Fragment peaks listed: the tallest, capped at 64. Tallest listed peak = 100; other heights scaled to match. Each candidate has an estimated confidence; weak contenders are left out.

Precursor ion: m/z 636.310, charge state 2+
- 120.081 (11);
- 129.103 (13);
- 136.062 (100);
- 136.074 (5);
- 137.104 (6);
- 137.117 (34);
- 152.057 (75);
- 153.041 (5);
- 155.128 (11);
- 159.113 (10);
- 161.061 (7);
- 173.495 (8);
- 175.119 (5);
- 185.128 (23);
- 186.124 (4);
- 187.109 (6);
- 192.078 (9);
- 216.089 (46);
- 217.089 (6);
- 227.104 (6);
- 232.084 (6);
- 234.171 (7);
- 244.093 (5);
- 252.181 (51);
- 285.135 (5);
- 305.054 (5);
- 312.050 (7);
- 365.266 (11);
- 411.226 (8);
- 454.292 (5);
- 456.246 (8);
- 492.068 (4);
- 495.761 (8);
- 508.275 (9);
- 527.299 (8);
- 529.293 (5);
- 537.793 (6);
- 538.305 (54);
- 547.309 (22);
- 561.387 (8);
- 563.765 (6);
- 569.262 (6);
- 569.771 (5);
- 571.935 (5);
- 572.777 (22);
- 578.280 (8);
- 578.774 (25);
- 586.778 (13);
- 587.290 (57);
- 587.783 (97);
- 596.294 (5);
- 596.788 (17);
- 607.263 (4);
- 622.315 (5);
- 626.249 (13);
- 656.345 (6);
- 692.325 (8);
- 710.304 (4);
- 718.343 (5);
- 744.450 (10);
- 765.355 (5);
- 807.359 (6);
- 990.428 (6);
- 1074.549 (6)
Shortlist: no reliable match
Neutral mass: 1270.605 Da

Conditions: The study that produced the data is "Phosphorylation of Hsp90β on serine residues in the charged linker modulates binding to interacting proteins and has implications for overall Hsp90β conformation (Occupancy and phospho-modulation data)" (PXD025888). The sample derives from Homo sapiens. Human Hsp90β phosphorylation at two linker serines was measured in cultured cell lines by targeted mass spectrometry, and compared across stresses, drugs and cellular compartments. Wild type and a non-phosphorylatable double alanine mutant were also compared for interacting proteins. Run on Orbitrap Fusion.